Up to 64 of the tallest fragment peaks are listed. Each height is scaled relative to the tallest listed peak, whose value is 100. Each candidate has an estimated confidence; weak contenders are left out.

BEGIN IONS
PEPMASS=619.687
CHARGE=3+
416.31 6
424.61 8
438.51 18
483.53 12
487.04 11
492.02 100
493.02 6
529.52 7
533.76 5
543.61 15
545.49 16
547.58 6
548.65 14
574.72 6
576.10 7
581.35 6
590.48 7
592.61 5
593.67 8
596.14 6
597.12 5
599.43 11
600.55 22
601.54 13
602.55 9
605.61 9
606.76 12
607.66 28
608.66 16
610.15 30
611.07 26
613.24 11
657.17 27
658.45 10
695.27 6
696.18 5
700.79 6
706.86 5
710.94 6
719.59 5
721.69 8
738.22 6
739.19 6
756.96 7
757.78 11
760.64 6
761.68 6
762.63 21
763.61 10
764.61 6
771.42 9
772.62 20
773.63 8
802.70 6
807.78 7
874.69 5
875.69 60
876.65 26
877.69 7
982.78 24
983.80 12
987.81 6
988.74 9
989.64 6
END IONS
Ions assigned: y5 (545.49), y6 (658.45), y7 (772.62), y9 (982.78), y9++ (492.02), y10++ (548.65), b7 (762.63), b8 (875.69), b8++ (438.51), b9++ (487.04), b10++ (543.61), b11++ (600.55), b12++ (657.17), b13++ (721.69), b7 isotope (763.61), y7 isotope (773.63), b8 isotope (876.65), y9 isotope (983.80)
Matches:
1. LSLHDPVLPLNIEAPTK (0.99)
Calculated monoisotopic mass: 1856.0407 Da | Cleavages seen: 7 of 16 | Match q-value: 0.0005 | Residues the ladder does not order: L1-V7, A14-K17

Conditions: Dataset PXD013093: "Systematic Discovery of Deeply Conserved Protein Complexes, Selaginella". Sample organism: Selaginella moellendorffii. Experimental condition: run type: fraction series; material: green tissue; extract: native protein extract, size exclusion chromatography; fraction: SEC fraction 23. The digest was prepared with trypsin. Spectrometer: Orbitrap Fusion Lumos. Fragment tolerance: 0.5 m/z.